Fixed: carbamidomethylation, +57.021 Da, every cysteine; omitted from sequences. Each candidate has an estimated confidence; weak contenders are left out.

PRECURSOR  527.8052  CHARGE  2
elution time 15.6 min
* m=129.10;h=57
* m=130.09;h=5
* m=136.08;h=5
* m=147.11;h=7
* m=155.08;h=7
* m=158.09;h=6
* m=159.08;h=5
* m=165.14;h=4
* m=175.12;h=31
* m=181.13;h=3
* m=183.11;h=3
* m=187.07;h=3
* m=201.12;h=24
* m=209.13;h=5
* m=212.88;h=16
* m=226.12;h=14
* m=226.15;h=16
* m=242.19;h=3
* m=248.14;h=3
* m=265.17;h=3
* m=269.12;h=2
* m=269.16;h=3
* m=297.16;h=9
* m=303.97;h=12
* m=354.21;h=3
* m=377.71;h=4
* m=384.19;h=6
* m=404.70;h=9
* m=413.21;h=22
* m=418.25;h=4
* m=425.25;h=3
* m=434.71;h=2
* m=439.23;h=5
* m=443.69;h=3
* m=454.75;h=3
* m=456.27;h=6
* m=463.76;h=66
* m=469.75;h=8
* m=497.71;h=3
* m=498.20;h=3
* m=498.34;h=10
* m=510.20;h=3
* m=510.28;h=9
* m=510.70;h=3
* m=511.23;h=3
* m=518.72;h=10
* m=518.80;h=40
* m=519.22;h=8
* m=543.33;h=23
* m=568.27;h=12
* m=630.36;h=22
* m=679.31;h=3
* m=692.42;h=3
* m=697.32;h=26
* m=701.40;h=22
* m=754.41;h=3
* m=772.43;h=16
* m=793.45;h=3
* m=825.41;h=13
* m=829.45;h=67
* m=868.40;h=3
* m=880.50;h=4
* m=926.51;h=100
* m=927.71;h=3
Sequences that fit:
1) KPGAASPLASR [0.99]
Precursor error: +2.6 ppm
Explained intensity: 59%
Cleavages seen: 8 of 10
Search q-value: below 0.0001
From protein: Protocadherin gamma-C3 (PCDHGC3, Q9UN70)
Protein positions: 775-785
Organism: Homo sapiens
Residues whose order the peaks leave open: P7-A9
Fragment assignments: 155.08 PG internal, 158.09 y1-NH3, 159.08 AS internal, 175.12 y1, 209.13 b2-NH3, 226.12 PGA internal, 226.15 b2, 265.17 b3-H2O, 297.16 PGAA internal, 354.21 b4, 384.19 PGAAS internal, 425.25 b5, 454.75 y10-H2O 2+, 463.76 y10 2+, 518.80 p-H2O 2+, 543.33 y5, 630.36 y6, 701.40 y7, 772.43 y8, 793.45 b9, 829.45 y9, 880.50 b10, 926.51 y10

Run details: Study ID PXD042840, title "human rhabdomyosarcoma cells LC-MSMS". Sample organism: Homo sapiens. The proteins underwent trypsin digestion. Instrument = Q Exactive HF; fragmentation = HCD.